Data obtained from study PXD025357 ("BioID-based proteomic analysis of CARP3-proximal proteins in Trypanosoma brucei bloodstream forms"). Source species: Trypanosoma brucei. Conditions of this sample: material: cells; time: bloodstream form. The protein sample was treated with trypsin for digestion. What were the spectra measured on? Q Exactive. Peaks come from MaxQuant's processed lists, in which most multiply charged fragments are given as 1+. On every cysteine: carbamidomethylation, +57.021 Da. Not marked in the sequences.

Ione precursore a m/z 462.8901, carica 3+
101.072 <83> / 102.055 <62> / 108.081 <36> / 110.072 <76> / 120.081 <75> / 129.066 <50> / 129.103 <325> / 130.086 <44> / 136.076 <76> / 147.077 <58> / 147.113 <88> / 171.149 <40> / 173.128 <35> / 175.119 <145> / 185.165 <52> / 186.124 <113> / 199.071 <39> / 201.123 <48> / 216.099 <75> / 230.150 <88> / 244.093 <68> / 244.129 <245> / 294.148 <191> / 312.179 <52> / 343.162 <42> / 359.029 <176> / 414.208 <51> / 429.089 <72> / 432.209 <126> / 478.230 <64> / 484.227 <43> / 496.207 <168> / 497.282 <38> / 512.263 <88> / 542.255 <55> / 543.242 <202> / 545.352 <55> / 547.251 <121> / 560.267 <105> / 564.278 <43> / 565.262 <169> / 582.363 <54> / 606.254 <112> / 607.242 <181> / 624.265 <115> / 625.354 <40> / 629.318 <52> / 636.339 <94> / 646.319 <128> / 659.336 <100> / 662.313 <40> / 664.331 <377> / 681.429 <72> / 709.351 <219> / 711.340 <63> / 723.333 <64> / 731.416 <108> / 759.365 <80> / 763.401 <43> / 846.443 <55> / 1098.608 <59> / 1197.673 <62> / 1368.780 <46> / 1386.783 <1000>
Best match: KFSDSVVQSDM[+15.9949]K [0.99]
Formula: C58H95N15O22S | Monoisotopic mass: 1385.6497 Da | Mass error: -0.9 ppm | Explained intensity: 39%
Peak annotations:
- immonium Q, 101.072
- immonium F, 120.081
- y1-H2O+, 129.103
- y1-NH3+, 130.086
- y1+, 147.113
- y2-CH4SO+, 230.150
- y2+, 294.148
- y4-CH4SO+, 432.209
- b4+, 478.230
- y4+, 496.207
- y5-CH4SO+, 560.267
- b5+, 565.262
- y5-H2O+, 606.254
- y5-NH3+, 607.242
- y5+, 624.265
- a6+, 636.339
- b6-H2O+, 646.319
- y6-CH4SO+, 659.336
- b6+, 664.331
- y6+, 723.333
- b7+, 763.401